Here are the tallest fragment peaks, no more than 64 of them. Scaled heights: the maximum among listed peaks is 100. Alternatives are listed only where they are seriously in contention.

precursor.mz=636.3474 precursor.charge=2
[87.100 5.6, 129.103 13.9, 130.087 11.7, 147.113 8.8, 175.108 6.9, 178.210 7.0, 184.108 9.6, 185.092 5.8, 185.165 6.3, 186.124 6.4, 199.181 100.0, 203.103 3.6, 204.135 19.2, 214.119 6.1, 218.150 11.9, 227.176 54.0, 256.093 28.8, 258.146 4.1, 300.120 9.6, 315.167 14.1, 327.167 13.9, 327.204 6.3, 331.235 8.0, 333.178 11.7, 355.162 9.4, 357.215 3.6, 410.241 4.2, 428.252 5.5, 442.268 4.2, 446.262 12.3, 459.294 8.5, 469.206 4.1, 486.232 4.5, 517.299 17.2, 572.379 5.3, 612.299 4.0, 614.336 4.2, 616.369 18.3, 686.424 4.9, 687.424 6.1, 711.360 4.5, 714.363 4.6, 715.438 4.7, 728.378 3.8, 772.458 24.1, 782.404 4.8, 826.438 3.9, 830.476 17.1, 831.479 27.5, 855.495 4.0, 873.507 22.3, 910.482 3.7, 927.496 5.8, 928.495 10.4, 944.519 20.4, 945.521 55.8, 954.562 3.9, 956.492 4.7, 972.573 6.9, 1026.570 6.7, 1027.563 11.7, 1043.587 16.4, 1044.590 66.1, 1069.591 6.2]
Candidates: no reliable match

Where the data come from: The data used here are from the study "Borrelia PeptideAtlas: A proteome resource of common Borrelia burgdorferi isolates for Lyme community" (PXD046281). The sample derives from Borreliella burgdorferi. Sample details: run type: fraction series; strain: B31-5A4; extract: total proteome, high pH reversed-phase fractionation; fraction: fraction 11.